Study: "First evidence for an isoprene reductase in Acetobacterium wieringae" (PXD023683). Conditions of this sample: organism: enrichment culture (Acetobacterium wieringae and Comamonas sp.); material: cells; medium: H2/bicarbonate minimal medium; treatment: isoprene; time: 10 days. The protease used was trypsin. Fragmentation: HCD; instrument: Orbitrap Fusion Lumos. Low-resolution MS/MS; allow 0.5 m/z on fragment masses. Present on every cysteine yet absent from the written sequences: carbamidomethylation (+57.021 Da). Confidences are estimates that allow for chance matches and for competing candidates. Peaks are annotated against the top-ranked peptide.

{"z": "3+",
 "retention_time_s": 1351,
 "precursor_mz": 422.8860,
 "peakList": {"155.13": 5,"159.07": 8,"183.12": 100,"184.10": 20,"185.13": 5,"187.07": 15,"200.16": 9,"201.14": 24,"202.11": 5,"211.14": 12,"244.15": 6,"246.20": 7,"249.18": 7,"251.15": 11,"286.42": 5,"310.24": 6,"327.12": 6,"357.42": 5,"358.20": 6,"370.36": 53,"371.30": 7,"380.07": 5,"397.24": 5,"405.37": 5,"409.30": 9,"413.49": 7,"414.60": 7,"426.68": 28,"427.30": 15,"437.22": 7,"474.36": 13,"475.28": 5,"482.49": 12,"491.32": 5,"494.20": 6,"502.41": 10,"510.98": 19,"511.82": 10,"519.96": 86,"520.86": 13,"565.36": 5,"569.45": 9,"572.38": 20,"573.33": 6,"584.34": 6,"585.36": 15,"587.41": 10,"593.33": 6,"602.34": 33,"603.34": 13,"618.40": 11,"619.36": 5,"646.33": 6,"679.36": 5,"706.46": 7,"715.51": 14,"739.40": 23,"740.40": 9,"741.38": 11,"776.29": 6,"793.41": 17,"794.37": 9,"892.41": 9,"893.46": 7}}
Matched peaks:
246.20: y2
474.36: y4
602.34: y5
739.40: y6
370.36: y6²⁺
426.68: y7²⁺
491.32: y8²⁺
519.96: y9²⁺
569.45: y10²⁺
793.41: b7
585.36: y5-NH3
482.49: y8-H2O²⁺
211.14: b2-H2O
502.41: b9-H2O²⁺
201.14: a2
510.98: y9-H2O²⁺ or b9²⁺
475.28: y4 isotope
603.34: y5 isotope
740.40: y6 isotope
794.37: b7 isotope
Putative IDs:
1. EVGELHQNNVK 99%
Modified residues: none
Molecular formula: C53H87N17O19
Share of listed intensity explained: 47%
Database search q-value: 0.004
Residues the ladder does not order: V10-K11